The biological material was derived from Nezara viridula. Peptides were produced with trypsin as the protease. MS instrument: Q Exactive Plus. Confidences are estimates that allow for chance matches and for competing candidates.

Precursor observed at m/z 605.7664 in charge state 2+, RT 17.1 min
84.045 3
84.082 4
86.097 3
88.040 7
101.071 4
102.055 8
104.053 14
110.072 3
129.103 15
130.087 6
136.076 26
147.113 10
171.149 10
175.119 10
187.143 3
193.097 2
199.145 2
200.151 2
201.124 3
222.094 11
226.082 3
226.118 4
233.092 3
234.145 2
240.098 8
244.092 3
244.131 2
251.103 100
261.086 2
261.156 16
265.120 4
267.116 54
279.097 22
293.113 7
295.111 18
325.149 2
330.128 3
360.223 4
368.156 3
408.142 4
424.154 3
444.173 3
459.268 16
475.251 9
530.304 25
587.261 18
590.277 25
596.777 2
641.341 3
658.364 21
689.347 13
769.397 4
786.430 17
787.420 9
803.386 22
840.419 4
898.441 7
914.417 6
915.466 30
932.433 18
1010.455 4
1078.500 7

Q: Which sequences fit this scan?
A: DYENVDDVNK (confidence 99%)

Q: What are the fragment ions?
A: immonium E-H2O 84.045, immonium K-NH3 84.082, a1+ 88.040, immonium E 102.055, y1-H2O+ 129.103, y1-NH3+ 130.087, immonium Y 136.076, y1+ 147.113, int. EN-H2O 226.082, int. EN 244.092, y2-NH3+ 244.131, a2+ 251.103, b2-H2O+ 261.086, y2+ 261.156, int. YE-CO 265.120, b2+ 279.097, int. YE 293.113, int. VDD 330.128, y3+ 360.223, b3+ 408.142, int. NVDD 444.173, y4+ 475.251, y5+ 590.277, y6+ 689.347, y7+ 803.386, y8-H2O+ 914.417, y8+ 932.433
Probable second peptide in the scan: MYEQQAGNLR, 2+, precursor 605.29. Ions: y1+ 175.119, b2+ 295.111, b3+ 424.154, y4+ 459.268, y5+ 530.304, y6+ 658.364, y8+ 915.466